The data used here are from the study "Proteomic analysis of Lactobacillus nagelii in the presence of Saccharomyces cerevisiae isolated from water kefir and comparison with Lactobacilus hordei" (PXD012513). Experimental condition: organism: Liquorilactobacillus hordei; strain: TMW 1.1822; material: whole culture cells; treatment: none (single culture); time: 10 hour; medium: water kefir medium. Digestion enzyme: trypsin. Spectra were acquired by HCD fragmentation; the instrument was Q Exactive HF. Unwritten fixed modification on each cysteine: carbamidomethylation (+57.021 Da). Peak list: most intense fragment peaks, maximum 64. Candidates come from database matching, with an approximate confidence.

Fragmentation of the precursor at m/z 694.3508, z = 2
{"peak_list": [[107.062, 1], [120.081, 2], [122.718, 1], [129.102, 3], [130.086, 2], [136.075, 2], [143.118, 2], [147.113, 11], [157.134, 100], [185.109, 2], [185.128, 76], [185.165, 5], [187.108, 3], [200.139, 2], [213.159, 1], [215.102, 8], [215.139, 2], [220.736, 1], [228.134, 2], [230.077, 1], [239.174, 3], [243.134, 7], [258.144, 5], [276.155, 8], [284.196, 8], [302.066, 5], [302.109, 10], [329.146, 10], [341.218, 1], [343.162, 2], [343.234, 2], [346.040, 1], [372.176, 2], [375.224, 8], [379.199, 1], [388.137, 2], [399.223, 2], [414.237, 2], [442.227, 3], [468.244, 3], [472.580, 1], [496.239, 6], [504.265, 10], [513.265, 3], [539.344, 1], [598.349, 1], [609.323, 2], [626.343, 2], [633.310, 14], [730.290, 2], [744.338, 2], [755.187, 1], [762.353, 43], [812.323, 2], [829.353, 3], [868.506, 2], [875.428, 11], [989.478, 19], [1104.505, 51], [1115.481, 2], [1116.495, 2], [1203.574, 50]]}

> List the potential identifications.
* AIVDNIEEEVEK (very strong)

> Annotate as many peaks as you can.
129.102 -> y_1-H2O; 130.086 -> y_1-NH3; 147.113 -> y_1; 157.134 -> a_2; 185.128 -> b_2; 185.165 -> int IV-CO; 187.108 -> int VD-CO; 200.139 -> int NI-CO; 213.159 -> int IV; 215.102 -> int VD; 215.139 -> int IE-CO; 228.134 -> int NI; 230.077 -> int DN; 243.134 -> int IE; 258.144 -> y_2-H2O; 276.155 -> y_2; 284.196 -> b_3; 329.146 -> int VDN; 343.162 -> int DNI; 372.176 -> int IEE; 375.224 -> y_3; 388.137 -> int EEE; 399.223 -> b_4; 442.227 -> int IVDN; 496.239 -> b_5-NH3; 504.265 -> y_4; 513.265 -> b_5; 609.323 -> b_6-NH3; 633.310 -> y_5; 744.338 -> y_6-H2O; 762.353 -> y_6; 875.428 -> y_7; 989.478 -> y_8; 1104.505 -> y_9; 1203.574 -> y_10

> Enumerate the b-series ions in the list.
b2, b3, b4 and b5.